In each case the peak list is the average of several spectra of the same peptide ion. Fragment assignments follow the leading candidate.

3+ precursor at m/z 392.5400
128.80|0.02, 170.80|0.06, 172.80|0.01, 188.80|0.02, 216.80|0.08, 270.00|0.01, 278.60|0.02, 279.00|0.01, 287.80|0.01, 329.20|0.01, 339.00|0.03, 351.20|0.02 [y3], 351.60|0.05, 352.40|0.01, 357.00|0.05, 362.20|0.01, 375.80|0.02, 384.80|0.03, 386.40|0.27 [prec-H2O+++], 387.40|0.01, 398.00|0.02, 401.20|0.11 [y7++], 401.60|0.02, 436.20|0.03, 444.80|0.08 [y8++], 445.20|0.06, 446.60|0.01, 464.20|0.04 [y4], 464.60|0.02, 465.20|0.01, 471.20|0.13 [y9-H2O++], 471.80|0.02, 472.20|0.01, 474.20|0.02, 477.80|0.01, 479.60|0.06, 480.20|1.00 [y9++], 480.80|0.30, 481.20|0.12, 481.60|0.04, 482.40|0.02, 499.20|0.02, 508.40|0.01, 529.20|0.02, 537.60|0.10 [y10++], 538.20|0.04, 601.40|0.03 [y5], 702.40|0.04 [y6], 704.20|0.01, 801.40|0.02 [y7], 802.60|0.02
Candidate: TDASVTHIGFK [99%]
Modifications: none; Formula: C52H82N14O17; Calculated mass: 1174.5982 Da; Bond coverage: 8 of 10

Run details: Taxonomy: Danio rerio. Fragmentation type: CID. Fragments were measured at unit resolution, so match them within 0.5 m/z.